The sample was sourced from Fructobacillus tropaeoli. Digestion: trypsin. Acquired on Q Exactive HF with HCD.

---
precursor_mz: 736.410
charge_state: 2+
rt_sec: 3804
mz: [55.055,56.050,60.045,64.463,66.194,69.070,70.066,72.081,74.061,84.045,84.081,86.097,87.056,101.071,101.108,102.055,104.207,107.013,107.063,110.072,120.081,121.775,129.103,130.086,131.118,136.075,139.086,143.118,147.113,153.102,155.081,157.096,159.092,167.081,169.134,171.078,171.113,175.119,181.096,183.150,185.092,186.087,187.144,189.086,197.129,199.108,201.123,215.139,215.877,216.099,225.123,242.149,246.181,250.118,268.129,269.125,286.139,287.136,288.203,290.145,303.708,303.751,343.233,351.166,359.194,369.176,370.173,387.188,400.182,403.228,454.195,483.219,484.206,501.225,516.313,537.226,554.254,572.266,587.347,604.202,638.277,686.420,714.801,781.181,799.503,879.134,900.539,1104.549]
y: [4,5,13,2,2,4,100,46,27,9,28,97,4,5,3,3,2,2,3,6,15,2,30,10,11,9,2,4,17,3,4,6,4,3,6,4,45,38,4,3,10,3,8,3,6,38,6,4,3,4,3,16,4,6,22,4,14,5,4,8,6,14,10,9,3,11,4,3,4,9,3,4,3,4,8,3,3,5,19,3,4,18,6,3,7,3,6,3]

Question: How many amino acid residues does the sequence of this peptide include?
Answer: Length: 14 residues.

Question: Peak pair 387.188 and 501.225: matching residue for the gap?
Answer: Peak-to-peak difference 114.037; matches asparagine (N), residue mass 114.043.

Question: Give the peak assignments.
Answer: y1 +R = 175.119; y2 +D = 290.145; y3 +L = 403.228; y4 +L = 516.313; y5 +A = 587.347; y6 +V = 686.420; y7 +L = 799.503; y8 +T = 900.539; b2 +TP = 199.108; b3 +S = 286.139; b4 +T = 387.188; b5 +N = 501.225; b6 +A = 572.266; b2-H2O = 181.096; b3-H2O = 268.129; b4-H2O = 369.176; b5-H2O = 483.219; b5-NH3 = 484.206; b6-H2O = 554.254; a1 = 74.061; a2 = 171.113; a4 = 359.194; PS-CO internal = 157.096; PS-H2O internal = 167.081; ST-H2O internal = 171.078; PS internal = 185.092; NA internal = 186.087; TL-CO internal = 187.144; ST internal = 189.086; TL-H2O internal = 197.129; TL internal = 215.139; TN internal = 216.099; TNA-H2O internal = 269.125; TNA internal = 287.136; PSTN internal = 400.182; S immonium = 60.045; P immonium = 70.066; V immonium = 72.081; L/I immonium = 86.097; N immonium = 87.056

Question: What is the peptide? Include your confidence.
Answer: TPSTNATLVALLDR
Est. probability: 0.99
Lower-ranked matches: -